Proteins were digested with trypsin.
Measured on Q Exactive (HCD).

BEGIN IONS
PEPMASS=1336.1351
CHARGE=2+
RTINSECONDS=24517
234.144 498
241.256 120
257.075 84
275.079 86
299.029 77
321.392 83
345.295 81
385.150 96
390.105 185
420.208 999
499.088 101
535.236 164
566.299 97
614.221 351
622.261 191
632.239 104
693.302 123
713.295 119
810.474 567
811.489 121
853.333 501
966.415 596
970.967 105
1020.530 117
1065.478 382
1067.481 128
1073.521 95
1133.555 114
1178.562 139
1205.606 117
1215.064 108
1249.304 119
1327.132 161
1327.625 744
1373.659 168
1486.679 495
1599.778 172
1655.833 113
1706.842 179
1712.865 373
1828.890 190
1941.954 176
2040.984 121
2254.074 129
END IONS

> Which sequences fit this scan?
- EIC[Carbamidomethyl]NDVLDLLNGHLVLC[Carbamidomethyl]ASDGESK (high)

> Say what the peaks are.
420.21 = y4+, 1327.63 = parent-NH3++, 966.42 = y9+, 853.33 = y8+, 234.14 = y2+, 1486.68 = y14+, 1065.48 = y10+, 1712.87 = y16+, 614.22 = b5-H2O+, 622.26 = y6+, 390.11 = internal-C[Carbamidomethyl]ND, 1599.78 = y15+, 535.24 = y5+, 1327.13 = parent-H2O++, 1178.56 = y11+, 693.30 = y7+, 713.30 = b6-H2O+, 1020.53 = y19++, 1215.06 = y22++, 632.24 = b5+, 385.15 = b3-H2O+, 275.08 = internal-C[Carbamidomethyl]N